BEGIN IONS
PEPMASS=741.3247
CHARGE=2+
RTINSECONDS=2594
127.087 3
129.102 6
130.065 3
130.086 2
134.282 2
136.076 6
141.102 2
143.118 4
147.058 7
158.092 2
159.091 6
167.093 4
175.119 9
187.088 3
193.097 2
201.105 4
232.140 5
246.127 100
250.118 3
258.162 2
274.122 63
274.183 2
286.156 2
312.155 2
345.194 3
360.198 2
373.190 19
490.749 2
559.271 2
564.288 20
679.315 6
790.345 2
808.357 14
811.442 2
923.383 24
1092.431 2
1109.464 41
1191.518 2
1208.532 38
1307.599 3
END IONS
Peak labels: {"y1 +R": 175.119, "y2 +G": 232.140, "y3 +Q": 360.198, "y5 +GF": 564.288, "y6 +D": 679.315, "y7 +E": 808.357, "y8 +D": 923.383, "y9 +W": 1109.464, "y10 +V": 1208.532, "y11 +V": 1307.599, "b2 +[Carbamyl]-MV": 274.122, "b3 +V": 373.190, "b4 +W": 559.271, "y1-NH3": 158.092, "y7-H2O": 790.345, "y9-NH3": 1092.431, "a1": 147.058, "a2": 246.127, "a3": 345.194, "int(VW-CO)": 258.162, "int(VW)": 286.156, "Imm-W": 159.091}
Best match: [Carbamyl]-MVVWDEDGFQGR
Assignment confidence: highly likely
Calculated mass: 1480.6405 Da; Precursor mass error: -3.8 ppm; Share of listed intensity explained: 88%; Bond coverage: 10 of 11; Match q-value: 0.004; Source protein: Beta-crystallin A4 (CRYBA4, P53673); Position in protein: 14-25; Order not shown by the fragments: G8-F9

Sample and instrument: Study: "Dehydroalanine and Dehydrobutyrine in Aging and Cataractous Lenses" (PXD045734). The sample comes from Homo sapiens. Sample details: material: lens fiber cells; extract: urea-insoluble fraction; lens region: cortex. Digest: trypsin. Instrument used: Q Exactive. Fragmentation used: HCD.